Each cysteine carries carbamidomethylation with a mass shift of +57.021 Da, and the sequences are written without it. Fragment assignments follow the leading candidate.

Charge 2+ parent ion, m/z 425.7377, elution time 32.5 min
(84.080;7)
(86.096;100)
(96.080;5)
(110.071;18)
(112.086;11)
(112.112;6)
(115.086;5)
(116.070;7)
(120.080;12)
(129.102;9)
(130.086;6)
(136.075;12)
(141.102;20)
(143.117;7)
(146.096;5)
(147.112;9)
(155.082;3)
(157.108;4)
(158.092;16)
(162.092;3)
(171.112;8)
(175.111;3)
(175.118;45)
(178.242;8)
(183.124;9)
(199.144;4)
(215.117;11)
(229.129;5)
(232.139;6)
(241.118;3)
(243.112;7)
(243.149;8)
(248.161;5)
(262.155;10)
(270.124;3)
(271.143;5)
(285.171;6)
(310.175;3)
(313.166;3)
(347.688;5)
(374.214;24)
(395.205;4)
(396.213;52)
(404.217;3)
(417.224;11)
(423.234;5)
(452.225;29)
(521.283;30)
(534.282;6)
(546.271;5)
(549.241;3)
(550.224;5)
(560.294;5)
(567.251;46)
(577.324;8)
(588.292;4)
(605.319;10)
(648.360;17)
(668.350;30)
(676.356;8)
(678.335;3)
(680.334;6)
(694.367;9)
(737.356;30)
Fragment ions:
mz,ion
175.118,y1
374.214,y4
521.283,y5
668.350,y6
183.124,b1
534.282,b4
605.319,b5
676.356,b6
157.108,y1-H2O
158.092,y1-NH3
229.129,y2-NH3
313.166,b2-NH3
588.292,b5-NH3
577.324,a5
648.360,a6
417.224,precursor-NH3 2+
112.086,imm R-NH3
120.080,imm F
Best match: (+26)-RFFGAAR
Estimated probability: 80%
Lower-ranked matches: none of these 20%

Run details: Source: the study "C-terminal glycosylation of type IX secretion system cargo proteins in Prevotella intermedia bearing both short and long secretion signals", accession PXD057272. The sample originates from Prevotella intermedia ATCC 25611 = DSM 20706. Conditions of this sample: strain: ATCC 25611; medium: brain-heart infusion and tryptic soy broth with hemin, vitamin K and cysteine; time: 24 h growth. Peptides were generated by digestion with trypsin. Measured on Orbitrap Fusion Lumos.